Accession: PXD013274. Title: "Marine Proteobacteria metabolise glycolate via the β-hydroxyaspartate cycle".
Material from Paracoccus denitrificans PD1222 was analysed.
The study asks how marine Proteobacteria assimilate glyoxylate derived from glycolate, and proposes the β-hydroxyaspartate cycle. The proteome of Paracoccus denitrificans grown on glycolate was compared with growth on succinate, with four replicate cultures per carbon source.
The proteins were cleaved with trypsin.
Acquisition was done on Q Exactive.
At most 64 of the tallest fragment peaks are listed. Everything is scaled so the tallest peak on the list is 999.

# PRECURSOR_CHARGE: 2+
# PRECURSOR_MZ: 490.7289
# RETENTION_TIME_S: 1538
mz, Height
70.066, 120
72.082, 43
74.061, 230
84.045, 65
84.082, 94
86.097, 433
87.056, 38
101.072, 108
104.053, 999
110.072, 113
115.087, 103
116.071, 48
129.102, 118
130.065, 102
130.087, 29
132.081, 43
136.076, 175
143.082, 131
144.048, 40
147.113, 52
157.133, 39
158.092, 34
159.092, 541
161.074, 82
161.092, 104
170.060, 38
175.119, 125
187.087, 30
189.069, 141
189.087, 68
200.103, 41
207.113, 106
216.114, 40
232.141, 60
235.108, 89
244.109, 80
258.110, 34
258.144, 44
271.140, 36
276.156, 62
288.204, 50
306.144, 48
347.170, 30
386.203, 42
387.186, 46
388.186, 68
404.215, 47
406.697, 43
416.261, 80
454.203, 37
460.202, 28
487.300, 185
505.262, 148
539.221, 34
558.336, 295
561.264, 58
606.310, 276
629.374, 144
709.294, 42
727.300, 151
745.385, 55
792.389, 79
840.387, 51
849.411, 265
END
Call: MGWTTQEK
Probability: 99%
Runners-up: none close
Modifications: none | Formula: C42H65N11O14S | Mass error: -0.1 ppm | Share of listed intensity explained: 52% | Cleavages seen: 7 of 7 | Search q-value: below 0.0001 | Residues the ladder does not order: none
Explained peaks: {"y1": 147.113, "y2": 276.156, "y3": 404.215, "y4": 505.262, "y5": 606.310, "y6": 792.389, "y7": 849.411, "b2": 189.069, "y1-H2O": 129.102, "y1-NH3": 130.087, "y2-H2O": 258.144, "y3-H2O": 386.203, "y3-NH3": 387.186, "y6-NH3++": 388.186, "a2": 161.074, "int. GW-CO": 216.114, "int. GW": 244.109, "int. QE": 258.110, "int. TTQE": 460.202, "imm(T)": 74.061, "imm(E-H2O)": 84.045, "imm(K-NH3)": 84.082, "imm(Q)": 101.072, "imm(M)": 104.053, "imm(W)": 159.092}
Likely also present: TSGAHTGDIAAAQLR (3+), giving y1 175.119, b2 189.087, y2 288.204, y3 416.261, b5 454.203, y4 487.300, y5 558.336, y6 629.374, b8 727.300, b9 840.387